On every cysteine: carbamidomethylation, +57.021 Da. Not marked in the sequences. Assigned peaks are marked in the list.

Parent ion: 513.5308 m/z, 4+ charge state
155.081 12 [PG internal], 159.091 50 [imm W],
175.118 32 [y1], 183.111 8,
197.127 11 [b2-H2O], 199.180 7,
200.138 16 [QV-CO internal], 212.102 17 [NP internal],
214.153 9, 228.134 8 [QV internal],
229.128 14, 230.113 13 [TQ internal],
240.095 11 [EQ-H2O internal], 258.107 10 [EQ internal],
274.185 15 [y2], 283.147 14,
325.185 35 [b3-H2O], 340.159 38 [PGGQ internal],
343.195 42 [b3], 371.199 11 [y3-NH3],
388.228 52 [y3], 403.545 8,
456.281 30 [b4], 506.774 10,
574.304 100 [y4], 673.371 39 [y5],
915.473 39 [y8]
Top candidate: ITQLIEQVNPGGQVWNVR, very high
Elemental formula: C91H147N27O27
Calculated monoisotopic mass: 2050.0960 Da
Error: -0.9 ppm
Bonds covered: 8 of 17
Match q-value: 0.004
Observed mass: 2050.094 Da
Residues whose order the peaks leave open: I1-Q3, I5-P10, G11-Q13

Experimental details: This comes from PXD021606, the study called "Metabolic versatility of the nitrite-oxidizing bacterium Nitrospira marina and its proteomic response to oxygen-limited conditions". Sample from Nitrospira marina Nb-295. The peptides come from proteins digested with trypsin. Instrument for these spectra: Q Exactive.